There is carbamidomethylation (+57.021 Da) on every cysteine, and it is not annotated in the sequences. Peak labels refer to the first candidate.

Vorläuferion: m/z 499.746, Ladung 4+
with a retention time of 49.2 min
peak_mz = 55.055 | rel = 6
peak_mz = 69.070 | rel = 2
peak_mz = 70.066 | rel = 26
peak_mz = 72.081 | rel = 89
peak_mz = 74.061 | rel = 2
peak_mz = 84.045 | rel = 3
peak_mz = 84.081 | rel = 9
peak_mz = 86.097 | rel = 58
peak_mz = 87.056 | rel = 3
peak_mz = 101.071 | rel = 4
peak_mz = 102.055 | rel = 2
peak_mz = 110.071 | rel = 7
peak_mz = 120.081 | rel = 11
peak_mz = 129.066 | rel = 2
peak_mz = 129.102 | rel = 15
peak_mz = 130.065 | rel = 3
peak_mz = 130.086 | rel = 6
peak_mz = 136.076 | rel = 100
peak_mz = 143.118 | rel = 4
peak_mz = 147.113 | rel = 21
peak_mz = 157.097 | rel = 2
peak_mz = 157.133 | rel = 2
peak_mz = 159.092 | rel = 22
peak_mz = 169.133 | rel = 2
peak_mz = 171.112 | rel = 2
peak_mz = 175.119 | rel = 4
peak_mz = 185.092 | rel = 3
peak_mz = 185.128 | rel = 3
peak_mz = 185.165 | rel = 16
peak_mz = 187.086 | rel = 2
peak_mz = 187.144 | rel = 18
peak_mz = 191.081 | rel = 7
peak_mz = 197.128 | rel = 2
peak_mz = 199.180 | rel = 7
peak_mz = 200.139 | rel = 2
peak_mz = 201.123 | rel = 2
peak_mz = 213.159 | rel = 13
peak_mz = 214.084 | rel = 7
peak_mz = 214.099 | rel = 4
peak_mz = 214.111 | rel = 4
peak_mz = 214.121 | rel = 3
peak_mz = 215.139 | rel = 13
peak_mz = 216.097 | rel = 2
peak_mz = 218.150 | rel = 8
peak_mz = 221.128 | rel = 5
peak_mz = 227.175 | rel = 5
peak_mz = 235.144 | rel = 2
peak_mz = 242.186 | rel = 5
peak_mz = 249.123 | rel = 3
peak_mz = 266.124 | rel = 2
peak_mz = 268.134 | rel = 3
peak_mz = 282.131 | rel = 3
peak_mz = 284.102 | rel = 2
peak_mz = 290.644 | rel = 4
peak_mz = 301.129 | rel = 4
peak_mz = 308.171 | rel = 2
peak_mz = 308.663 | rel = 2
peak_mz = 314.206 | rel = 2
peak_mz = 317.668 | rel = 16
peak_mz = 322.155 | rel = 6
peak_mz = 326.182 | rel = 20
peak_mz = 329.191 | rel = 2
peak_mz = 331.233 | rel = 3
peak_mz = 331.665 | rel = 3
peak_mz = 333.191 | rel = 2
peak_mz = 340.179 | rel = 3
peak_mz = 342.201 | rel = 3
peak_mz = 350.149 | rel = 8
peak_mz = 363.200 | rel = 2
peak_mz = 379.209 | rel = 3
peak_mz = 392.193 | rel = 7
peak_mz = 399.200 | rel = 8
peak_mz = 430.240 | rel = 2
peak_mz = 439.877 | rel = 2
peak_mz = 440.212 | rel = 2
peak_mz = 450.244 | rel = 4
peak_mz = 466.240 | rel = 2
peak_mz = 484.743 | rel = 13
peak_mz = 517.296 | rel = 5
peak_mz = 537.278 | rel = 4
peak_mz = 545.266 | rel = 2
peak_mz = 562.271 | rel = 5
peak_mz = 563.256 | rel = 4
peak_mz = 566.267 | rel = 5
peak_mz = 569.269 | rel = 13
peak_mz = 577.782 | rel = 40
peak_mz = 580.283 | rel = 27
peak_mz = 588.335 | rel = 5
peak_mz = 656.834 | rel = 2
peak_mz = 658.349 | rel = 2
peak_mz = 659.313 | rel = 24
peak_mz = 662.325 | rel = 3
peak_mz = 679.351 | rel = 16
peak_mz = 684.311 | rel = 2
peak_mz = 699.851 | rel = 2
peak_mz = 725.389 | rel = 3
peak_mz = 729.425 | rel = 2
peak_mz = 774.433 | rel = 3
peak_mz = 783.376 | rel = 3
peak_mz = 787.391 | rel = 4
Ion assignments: y1 147.113, y1^2 74.061, y2 218.150, y3 331.233, y5 517.296, y6 588.335, y7 725.389, y7^2 363.200, y9^2 484.743, y10^2 577.782, y11^2 659.313, y11^3 439.877, b2 171.112, b3 308.171, b4 379.209, b5 466.240, b6 580.283, b6^2 290.644, b7 679.351, b7^2 340.179, y1-18 129.102, y1-17 130.086, y2-18 200.139, y2-17 201.123, y3-17 314.206, y10-17^2 569.269, b6-18 562.271, b6-17 563.256, b6-17^2 282.131, b7-17 662.325, b7-17^2 331.665, a2 143.118, internal-AG-28 101.071, internal-AG 129.066, internal-LA-28 157.133, internal-LA 185.128, internal-GHA 266.124, internal-WN 301.129, internal-YW-28 322.155, internal-YW 350.149, imm V 72.081, imm E-18 84.045, imm K-17 84.081, imm L/I 86.097, imm N 87.056, imm E 102.055, imm H 110.071, imm Y 136.076, imm W 159.092, y11^3 isotope 440.212
Putative peptide: IGHASNVYWNEHAGELAK (0.99)
Modified residues: none
Matched intensity: 68%
Backbone bonds with an ion: 14 of 17
From protein: acetylornithine transaminase (CNAG_00622, J9VM27)
Position in protein: 112-129
Taxon: Cryptococcus neoformans
Measured neutral mass: 1994.955 Da
Residues the ladder does not order: I1-G2, N10-E11, G14-E15
Likely also present: IVELDTPGR/2 at m/z 500.28, with y1 175.119, b2 213.159, y3 329.191, b3 342.201, y4 430.240, y5 545.266, y6 658.349, y7 787.391

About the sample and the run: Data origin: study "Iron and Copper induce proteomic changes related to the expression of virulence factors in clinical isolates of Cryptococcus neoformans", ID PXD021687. Sample origin: Cryptococcus neoformans VNI. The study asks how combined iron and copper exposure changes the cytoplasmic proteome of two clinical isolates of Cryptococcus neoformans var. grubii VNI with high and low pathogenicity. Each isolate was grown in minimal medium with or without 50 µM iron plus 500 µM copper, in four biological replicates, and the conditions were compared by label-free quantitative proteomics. Experimental condition: strain: clinical isolate 2807 (VNI); material: cytoplasmic protein extract of yeast cells; medium: minimal medium. The peptides result from digestion with trypsin. Instrument | Q Exactive HF.